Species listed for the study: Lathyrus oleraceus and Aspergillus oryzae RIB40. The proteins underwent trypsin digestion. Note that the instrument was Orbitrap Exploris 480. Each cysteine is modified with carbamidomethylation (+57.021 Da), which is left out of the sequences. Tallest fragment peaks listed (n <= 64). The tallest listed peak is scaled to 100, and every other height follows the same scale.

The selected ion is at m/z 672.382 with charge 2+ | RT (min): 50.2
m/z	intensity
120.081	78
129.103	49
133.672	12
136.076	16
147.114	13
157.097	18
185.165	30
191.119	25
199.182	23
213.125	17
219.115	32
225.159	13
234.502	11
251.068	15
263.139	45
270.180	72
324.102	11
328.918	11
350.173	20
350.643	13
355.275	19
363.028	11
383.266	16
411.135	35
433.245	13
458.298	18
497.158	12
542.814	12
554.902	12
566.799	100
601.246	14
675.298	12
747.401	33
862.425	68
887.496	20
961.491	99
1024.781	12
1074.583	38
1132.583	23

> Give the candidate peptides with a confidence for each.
{"GVLIVDTNVTGGAK": "confident"}

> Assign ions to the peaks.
{"a2": 129.103, "y1": 147.114, "b2": 157.097, "b3": 270.180, "b4": 383.266, "y5": 433.245, "y8": 747.401, "y9": 862.425, "y10": 961.491, "y11": 1074.583}

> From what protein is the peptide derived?
DNA, SC102 (AO090102000327, Q2UAM5, Aspergillus oryzae), residues 386 to 399.